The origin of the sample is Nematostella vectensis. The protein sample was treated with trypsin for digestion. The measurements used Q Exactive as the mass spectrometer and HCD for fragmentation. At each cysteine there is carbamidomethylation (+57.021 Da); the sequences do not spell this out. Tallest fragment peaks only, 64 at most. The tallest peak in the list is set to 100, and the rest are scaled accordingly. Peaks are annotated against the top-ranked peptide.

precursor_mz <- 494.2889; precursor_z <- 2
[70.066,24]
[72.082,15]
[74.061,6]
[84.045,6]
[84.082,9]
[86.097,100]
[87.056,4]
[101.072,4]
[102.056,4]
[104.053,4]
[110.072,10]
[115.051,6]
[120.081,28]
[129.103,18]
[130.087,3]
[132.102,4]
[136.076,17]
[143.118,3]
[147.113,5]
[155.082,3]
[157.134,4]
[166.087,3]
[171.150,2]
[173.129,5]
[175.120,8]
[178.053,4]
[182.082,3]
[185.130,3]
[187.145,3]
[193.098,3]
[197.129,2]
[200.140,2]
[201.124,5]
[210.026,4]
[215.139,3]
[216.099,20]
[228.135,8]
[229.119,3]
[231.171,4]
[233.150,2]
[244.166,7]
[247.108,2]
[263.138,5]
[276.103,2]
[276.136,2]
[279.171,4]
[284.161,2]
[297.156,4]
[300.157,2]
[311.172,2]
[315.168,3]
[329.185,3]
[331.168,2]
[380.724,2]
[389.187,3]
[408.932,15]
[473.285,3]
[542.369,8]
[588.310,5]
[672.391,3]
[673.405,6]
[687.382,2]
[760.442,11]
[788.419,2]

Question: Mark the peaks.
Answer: 70.066: imm P; 84.082: imm K-NH3; 86.097: imm L/I; 87.056: a1; 104.053: imm M; 115.051: b1; 129.103: y1-H2O; 130.087: y1-NH3; 147.113: y1; 173.129: internal LS-CO; 200.140: a2; 201.124: internal LS; 228.135: b2; 244.166: y2; 276.103: internal SMG; 297.156: b3-H2O; 315.168: b3; 380.724: y7²⁺; 389.187: internal LSMG; 542.369: y5; 673.405: y6; 760.442: y7

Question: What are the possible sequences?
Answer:
1. (+43.01)-ALSMGLKPK | 0.85

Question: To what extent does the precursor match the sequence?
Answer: Referenced to the computed m/z of 494.2864, the error is +5.0 ppm.